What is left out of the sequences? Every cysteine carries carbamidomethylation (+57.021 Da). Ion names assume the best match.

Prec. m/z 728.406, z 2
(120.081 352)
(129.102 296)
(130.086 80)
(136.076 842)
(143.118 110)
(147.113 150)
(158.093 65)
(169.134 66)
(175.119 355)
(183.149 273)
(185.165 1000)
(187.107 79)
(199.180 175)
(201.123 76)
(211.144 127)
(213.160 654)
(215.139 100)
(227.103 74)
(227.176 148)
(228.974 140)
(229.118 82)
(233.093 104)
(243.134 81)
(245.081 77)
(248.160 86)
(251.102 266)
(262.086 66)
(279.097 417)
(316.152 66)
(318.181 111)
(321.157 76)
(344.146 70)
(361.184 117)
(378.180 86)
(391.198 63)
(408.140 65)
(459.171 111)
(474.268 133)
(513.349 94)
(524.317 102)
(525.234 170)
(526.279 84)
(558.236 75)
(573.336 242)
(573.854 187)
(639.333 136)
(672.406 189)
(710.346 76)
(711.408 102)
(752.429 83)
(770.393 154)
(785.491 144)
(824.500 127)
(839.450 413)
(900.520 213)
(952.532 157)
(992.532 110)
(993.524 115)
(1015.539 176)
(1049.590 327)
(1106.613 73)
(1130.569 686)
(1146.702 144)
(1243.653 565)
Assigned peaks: 185.165 a2, 1130.569 y10, 213.160 b2, 1243.653 y11, 175.119 y1, 573.336 y5, 900.520 y8, 672.406 y6, 1015.539 y9, 785.491 y7, 474.268 y4, 361.184 y3, 459.171 internal LDDD, 344.146 internal LDD, 158.093 y1-17
Suggested sequence: VILDDDLVVIGER (99%)
Theoretical neutral mass: 1454.7981 Da; Bond coverage: 10 of 12; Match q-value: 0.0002; Precursor neutral mass: 1454.797 Da; Order not fixed by the main ion series: V1-I2, G11-E12

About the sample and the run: Proteolytic enzyme: trypsin. How were the spectra acquired? On Orbitrap Exploris 480, using HCD.